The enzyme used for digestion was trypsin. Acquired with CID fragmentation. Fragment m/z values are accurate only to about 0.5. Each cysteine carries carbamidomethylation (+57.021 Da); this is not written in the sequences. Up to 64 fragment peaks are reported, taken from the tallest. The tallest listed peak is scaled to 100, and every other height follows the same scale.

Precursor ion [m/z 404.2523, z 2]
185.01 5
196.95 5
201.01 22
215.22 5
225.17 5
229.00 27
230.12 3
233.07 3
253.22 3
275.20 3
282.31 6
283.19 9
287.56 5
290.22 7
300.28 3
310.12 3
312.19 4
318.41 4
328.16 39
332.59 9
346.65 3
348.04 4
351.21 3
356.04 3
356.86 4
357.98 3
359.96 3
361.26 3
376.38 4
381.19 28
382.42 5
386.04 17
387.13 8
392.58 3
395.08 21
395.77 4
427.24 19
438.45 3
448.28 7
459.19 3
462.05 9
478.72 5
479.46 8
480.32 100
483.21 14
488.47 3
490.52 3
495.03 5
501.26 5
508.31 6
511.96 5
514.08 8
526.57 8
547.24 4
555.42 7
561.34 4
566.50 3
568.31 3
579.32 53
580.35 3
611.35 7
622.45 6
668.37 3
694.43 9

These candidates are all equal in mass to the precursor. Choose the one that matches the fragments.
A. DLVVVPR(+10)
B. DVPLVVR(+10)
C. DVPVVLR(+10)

Option A. The b and y ion matches total 11 for A, 4 for B and 4 for C.

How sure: high, 99%
Peaks accounted for:
480.32 y4
579.32 y5
328.16 b3
381.19 y3
229.00 b2
201.01 a2
395.08 precursor-18^2
427.24 b4
508.31 b5-18
185.01 y1
580.35 y5 isotope
310.12 b3-18